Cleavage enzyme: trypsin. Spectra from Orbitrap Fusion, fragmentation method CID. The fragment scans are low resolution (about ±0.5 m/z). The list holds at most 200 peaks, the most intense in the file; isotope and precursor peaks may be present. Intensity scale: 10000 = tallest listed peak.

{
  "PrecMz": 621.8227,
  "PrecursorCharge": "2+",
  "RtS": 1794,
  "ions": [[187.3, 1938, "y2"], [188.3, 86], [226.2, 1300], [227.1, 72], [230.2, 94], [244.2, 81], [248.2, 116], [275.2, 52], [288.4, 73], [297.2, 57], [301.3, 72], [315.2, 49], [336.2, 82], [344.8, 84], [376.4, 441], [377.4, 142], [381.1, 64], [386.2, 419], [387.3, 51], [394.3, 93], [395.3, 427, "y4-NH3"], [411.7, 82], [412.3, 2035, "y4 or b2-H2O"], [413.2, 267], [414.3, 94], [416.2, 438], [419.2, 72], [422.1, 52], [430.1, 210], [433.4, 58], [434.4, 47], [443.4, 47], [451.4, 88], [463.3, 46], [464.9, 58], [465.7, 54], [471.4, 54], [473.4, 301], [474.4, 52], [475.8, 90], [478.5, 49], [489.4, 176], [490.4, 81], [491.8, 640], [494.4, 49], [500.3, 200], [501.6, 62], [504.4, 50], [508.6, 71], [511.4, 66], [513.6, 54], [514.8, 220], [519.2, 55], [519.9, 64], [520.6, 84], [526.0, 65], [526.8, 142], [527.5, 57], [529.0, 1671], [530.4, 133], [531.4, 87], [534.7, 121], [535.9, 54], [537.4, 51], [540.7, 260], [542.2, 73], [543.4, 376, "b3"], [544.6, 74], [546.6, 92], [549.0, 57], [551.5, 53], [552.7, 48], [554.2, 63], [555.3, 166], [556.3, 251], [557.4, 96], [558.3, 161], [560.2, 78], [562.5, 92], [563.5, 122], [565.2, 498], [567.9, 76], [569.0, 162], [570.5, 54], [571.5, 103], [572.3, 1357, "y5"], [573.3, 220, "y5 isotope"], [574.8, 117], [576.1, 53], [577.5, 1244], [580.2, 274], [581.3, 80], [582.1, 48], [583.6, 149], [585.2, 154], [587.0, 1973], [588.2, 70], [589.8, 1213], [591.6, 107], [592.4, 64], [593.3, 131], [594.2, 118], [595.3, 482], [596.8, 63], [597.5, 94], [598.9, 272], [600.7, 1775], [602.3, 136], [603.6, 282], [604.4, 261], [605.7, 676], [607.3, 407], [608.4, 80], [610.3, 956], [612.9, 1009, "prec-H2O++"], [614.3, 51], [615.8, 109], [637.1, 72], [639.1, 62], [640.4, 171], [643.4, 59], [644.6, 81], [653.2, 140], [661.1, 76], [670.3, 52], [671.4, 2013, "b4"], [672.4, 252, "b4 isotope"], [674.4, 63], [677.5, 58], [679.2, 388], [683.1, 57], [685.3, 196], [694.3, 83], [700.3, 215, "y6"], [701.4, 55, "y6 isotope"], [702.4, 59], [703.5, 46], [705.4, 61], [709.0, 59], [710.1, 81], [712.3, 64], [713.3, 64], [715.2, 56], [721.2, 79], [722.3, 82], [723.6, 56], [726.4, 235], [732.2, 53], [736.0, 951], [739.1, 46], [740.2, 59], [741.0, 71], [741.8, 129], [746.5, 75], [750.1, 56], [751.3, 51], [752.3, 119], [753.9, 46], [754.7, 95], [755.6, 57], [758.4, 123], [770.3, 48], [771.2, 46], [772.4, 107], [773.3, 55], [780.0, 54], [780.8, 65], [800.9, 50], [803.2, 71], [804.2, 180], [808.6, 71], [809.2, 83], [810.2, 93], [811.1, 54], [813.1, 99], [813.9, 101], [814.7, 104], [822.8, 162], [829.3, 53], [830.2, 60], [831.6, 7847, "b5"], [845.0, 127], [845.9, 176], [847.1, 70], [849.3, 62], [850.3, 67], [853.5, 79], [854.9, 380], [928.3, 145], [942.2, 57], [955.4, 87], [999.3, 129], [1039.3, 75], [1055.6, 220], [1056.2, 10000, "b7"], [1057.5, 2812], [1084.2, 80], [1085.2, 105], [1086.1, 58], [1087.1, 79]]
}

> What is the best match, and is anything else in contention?
[+229.1629]-AELQC[+57.0215]PQPA
How sure: 0.99